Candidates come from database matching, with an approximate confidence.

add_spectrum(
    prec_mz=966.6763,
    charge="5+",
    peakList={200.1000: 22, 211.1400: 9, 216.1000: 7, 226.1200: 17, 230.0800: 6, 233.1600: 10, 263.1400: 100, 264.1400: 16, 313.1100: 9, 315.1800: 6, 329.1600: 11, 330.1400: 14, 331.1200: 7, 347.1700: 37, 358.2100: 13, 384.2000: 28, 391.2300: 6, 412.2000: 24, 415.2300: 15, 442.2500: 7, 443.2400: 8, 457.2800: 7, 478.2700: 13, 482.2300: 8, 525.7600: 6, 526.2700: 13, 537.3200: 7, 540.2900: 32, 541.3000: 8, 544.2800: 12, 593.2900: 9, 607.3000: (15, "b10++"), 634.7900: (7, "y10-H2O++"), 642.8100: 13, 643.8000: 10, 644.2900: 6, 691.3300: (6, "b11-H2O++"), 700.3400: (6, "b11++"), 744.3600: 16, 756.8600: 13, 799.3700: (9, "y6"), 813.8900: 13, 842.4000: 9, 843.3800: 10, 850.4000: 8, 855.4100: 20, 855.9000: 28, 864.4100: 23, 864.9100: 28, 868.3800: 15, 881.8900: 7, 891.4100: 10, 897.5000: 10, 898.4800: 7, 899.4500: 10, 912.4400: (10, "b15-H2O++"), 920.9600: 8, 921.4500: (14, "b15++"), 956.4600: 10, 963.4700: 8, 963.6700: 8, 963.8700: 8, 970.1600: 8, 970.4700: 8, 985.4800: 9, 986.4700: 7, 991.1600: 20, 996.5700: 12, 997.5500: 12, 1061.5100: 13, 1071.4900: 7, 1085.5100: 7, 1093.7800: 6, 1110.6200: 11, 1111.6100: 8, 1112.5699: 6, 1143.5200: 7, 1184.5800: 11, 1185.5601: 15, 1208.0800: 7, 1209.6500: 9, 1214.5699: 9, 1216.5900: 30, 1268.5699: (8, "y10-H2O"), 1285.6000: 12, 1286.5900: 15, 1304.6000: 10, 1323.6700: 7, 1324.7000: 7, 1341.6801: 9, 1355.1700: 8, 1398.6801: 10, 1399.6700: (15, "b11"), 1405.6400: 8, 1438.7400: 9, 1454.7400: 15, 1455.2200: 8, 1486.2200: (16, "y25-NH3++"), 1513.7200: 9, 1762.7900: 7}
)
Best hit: LTIMQFMNHPWINQSMEVPQTPLHTARVLEEDKDHWDDVK, probability 60%

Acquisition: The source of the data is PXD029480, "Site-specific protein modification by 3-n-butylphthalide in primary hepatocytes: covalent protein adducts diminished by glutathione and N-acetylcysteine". The sample under study is from Rattus norvegicus. The digest was prepared with trypsin. Data acquired on Q Exactive HF-X.